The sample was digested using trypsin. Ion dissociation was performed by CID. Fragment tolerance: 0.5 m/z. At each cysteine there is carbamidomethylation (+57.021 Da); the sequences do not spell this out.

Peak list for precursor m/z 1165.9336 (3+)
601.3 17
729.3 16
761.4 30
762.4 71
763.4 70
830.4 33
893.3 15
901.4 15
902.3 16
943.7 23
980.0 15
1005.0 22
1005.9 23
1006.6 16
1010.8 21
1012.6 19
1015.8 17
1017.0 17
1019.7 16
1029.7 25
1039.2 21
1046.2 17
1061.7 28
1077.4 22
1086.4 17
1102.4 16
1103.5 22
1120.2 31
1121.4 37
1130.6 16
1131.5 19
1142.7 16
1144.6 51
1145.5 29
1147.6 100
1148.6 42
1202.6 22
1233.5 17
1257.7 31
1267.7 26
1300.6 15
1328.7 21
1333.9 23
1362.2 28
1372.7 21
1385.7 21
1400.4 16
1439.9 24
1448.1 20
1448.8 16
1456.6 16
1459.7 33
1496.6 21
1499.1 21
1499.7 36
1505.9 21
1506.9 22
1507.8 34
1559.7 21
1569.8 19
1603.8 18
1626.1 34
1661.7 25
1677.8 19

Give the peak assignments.
y10 = 1144.6; b29++ = 1626.1; y13 = 1459.7; y7 = 830.4; y11 = 1257.7; b20++ = 1120.2; y10 M+1 = 1145.5; b30++ = 1661.7; y9 = 1029.7; b24++ = 1333.9; b8 = 943.7; y27++ = 1506.9; b12 = 1385.7; y12 = 1372.7; y9-NH3 = 1012.6; y15 = 1677.8; b14 = 1603.8; y5 = 601.3; y6 = 729.3; y8 = 901.4

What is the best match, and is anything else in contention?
{"LKLELAQFAELEAFSQFASDLDQATQNQLAR": "99%"}

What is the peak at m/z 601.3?
It is y5 at m/z 601.3: the last 5 residues (NQLAR), charge 1+.

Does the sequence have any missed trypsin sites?
1 skipped, after K2.